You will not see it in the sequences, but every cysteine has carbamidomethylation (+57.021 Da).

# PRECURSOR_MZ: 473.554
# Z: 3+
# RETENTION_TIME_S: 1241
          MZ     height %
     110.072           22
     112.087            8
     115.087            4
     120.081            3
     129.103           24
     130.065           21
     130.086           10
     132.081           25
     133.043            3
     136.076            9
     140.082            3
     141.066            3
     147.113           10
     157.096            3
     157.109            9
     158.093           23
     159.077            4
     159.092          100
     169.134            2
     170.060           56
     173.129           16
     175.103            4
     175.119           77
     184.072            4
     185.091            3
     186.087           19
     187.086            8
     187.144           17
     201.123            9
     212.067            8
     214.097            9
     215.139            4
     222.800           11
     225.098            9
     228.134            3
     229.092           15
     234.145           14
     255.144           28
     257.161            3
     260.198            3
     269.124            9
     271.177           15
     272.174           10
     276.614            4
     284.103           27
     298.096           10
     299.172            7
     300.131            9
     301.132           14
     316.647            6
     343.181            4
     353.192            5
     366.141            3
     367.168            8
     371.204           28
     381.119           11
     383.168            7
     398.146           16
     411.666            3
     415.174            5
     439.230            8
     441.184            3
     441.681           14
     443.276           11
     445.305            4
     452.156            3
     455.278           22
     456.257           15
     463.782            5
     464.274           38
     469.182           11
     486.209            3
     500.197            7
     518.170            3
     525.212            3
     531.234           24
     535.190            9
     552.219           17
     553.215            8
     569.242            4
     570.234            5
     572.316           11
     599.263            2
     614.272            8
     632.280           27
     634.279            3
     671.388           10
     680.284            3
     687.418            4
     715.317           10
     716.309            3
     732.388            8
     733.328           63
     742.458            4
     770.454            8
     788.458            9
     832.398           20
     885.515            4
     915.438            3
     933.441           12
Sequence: WNNATVTTCHSK 0.99
Intensity explained: 40%
Protein's organism: Homo sapiens
Fragment annotation:
110.072: immonium H
129.103: y1-H2O
130.086: y1-NH3
133.043: immonium C(cam)
147.113: y1
159.092: immonium W
234.145: y2
284.103: b2-NH3
300.131: internal-NNA
301.132: b2
316.647: y5(2+)
353.192: y3-H2O
367.168: y6(2+)
371.204: y3
398.146: b3-NH3
415.174: b3
469.182: b4-NH3
486.209: b4
531.234: y4
569.242: b5-H2O
570.234: b5-NH3
614.272: y5-H2O
632.280: y5
715.317: y6-H2O
716.309: y6-NH3
733.328: y6
832.398: y7
915.438: y8-H2O
933.441: y8

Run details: Source organism: Homo sapiens. The sample: material: liver tissue; method: LC-MS/MS, Q Exactive HF. The experiment used HCD for fragmentation.